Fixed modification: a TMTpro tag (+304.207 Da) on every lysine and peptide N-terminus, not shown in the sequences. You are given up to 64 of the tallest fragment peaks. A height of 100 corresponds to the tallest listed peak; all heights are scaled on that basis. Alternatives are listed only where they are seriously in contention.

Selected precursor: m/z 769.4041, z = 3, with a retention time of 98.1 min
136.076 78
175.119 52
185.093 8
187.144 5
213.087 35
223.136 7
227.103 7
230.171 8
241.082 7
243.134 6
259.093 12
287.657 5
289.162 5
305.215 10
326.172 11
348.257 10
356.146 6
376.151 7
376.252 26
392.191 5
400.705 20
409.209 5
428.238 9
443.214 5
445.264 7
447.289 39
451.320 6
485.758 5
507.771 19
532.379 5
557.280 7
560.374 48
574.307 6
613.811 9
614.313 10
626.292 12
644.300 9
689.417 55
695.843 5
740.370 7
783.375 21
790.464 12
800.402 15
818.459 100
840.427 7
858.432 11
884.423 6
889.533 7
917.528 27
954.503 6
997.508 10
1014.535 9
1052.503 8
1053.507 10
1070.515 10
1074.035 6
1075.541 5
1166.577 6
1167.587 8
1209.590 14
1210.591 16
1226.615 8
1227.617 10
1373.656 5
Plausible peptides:
1. AALEEVYPDLTPEENRR | near certain, 99%
Mods: only the fixed ones; Chemical formula: C94[13C]7H161N25[15N]2O34; Calculated mass: 2305.1875 Da; Precursor error: +1.3 ppm; Backbone bonds with an ion: 12 of 16; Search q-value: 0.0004; Precursor neutral mass: 2305.190 Da; Residues whose order the peaks leave open: P8-D9, L10-T11, P12-E13, N15-R16
What each peak is:
ion	m/z
y1	175.119
y3	445.264
y3^2	223.136
y4	574.307
y4^2	287.657
y6	800.402
y6^2	400.705
y8	1014.535
y8^2	507.771
y10	1226.615
y10^2	613.811
b1	376.252
b2	447.289
b3	560.374
b4	689.417
b5	818.459
b6	917.528
y3-NH3	428.238
y4-NH3	557.280
y6-NH3	783.375
y6-NH3^2	392.191
y7-NH3	884.423
y8-NH3	997.508
y10-NH3	1209.590
a1	348.257
a3	532.379
a5	790.464
a6	889.533
int PD-CO	185.093
int PD	213.087
int PE	227.103
int EE-H2O	241.082
int LE	243.134
int EE	259.093
int PDL	326.172
int PEE	356.146
int YPD	376.151
int ALEE	443.214
int PEENR	626.292
immonium Y	136.076
cleaved tag	305.215
y10^2+i	614.313
y10-NH3+i	1210.591
y10+i	1227.617

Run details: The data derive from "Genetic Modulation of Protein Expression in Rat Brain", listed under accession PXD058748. The biological material was derived from Rattus norvegicus. Experimental condition: material: whole brain. Enzymatic digestion was performed using trypsin. These are HCD spectra acquired on Orbitrap Fusion.